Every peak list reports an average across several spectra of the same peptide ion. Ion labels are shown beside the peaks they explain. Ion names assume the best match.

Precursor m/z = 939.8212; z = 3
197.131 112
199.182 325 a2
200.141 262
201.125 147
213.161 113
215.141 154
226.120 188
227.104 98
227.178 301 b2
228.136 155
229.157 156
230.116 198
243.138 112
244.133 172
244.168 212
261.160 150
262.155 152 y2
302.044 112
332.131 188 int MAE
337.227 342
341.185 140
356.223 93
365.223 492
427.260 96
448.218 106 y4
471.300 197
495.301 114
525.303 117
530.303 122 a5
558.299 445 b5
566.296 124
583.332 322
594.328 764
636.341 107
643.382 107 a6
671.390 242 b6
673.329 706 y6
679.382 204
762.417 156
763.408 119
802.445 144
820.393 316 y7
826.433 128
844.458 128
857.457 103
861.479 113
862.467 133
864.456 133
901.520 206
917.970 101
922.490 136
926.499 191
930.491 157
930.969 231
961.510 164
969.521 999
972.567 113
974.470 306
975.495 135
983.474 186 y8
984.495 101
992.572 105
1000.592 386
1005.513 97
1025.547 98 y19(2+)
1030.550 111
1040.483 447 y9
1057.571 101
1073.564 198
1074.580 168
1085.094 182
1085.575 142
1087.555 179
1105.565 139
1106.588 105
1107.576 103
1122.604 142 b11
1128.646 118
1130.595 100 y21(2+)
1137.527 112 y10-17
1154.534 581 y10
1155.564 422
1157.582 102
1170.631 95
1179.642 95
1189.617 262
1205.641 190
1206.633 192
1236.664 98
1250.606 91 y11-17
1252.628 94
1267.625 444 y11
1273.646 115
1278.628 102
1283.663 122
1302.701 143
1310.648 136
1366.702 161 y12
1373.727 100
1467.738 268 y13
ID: IIMAEIPSPLGN[Deamidated]ITVINGYFPQGESR (0.99)
Modified residues: deamidation on N12
Explained intensity: 29%
Cleavages seen: 15 of 25
Residues whose order the peaks leave open: M3-E5, S8-G11, N12-I13, P21-Q22, G23-E24, S25-R26

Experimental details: This one is from Escherichia coli. Acquired with HCD fragmentation.